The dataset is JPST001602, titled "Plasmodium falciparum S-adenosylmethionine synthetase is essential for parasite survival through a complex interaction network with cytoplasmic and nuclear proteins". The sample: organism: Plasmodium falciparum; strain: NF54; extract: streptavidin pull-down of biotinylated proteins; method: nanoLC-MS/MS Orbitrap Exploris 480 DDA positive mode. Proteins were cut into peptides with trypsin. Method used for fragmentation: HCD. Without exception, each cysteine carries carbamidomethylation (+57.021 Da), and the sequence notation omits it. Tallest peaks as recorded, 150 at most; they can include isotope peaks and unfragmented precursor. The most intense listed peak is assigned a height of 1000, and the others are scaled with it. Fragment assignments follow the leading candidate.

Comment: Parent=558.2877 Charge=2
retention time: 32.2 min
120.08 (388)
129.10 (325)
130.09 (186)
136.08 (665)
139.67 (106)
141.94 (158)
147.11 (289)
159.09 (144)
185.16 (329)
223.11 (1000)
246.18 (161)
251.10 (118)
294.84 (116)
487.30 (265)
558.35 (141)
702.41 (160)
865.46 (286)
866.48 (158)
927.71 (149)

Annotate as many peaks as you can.
y1: 147.11
y2: 246.18
y6: 702.41
y7: 865.46
b2: 251.10
y1-18: 129.10
y1-17: 130.09
a2: 223.11
imm(Y): 136.08

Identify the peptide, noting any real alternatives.
SYYDILDVK 99%

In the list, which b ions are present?
b2.

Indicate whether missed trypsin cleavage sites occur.
There are none.